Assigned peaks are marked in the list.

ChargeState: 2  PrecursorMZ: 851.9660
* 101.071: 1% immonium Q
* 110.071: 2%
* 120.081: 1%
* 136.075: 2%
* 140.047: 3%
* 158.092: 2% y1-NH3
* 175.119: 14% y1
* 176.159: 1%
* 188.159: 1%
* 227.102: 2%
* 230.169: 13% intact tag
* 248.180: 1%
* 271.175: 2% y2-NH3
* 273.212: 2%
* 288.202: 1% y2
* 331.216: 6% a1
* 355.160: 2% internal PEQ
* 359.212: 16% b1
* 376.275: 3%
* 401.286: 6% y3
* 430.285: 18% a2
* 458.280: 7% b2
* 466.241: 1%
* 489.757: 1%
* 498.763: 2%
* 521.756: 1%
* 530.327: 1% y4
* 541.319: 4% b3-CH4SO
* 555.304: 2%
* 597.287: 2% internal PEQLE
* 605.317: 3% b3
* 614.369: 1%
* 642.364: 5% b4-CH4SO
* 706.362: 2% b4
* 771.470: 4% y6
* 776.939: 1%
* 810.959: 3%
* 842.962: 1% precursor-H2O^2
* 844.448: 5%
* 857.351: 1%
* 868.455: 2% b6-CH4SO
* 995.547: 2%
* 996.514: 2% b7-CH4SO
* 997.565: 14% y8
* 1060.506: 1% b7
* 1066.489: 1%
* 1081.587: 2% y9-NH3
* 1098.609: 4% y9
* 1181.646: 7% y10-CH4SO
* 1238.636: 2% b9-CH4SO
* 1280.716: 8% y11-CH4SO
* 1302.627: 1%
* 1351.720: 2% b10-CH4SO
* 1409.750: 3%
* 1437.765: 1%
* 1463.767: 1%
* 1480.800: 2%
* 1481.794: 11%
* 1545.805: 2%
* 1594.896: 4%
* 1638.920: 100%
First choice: [TMT6plex]-EVM[Oxidation]TPEQLEIIR - firm, 99%
Chemical formula: C71[13C]4H128N17[15N]O24S
Bond coverage: 10 of 11
Source protein: Uncharacterized protein (NEMVEDRAFT_v1g242007, A7S0K5)
Residues: 273-284
Residues the ladder does not order: P5-E6

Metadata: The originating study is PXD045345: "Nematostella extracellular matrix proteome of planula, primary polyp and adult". Material from Nematostella vectensis was analysed. The sample: material: decellularized mesoglea (extracellular matrix). Peptides were generated by digestion with trypsin. For these measurements the instrument was Q Exactive.